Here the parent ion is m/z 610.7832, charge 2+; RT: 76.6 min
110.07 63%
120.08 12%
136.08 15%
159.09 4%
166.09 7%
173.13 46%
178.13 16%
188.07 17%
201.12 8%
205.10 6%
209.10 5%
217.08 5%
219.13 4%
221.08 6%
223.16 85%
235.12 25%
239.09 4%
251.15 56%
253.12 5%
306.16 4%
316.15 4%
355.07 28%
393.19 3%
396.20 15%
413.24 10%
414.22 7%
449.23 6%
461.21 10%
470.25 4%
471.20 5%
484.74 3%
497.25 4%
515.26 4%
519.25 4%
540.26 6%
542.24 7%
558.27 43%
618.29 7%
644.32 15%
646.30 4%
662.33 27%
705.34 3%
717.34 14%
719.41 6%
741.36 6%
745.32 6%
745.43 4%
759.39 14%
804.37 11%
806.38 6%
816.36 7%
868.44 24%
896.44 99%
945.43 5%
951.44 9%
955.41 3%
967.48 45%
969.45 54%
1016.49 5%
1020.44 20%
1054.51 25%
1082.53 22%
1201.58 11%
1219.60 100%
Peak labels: imm H (110.07) | imm Y (136.08) | imm W (159.09) | a2 (173.13) | b2 (201.12) | y1 (205.10) | b3 (316.15) | y4 (542.24) | y9-18(2+) (558.27) | b8 (945.43) | y8 (1020.44)
Sequence: SIDYTVHEAW
Estimated confidence: 0.95
Modified residues: none; Formula: C56H77N13O18; Error: +0.7 ppm; Share of listed intensity explained: 20%; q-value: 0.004; Neutral mass: 1219.552 Da; Residues whose order the peaks leave open: S1-I2, Y4-V6, H7-E8
Further peaks fit a co-eluting peptide: HIYTFPHASF/2 at m/z 610.30, with y1 (166.09) | b2 (251.15) | y2 (253.12) | b3 (414.22) | y4 (461.21) | b4 (515.26) | b5 (662.33) | y6 (705.34) | b6 (759.39) | y7 (806.38) | b7 (896.44) | b8 (967.48) | y8 (969.45) | b9 (1054.51) | y9 (1082.53)

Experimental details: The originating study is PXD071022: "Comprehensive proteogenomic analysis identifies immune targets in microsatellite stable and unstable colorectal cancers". The sample was obtained from Homo sapiens. No protease step here; the peptides were measured undigested. Source instrument: Orbitrap Ascend.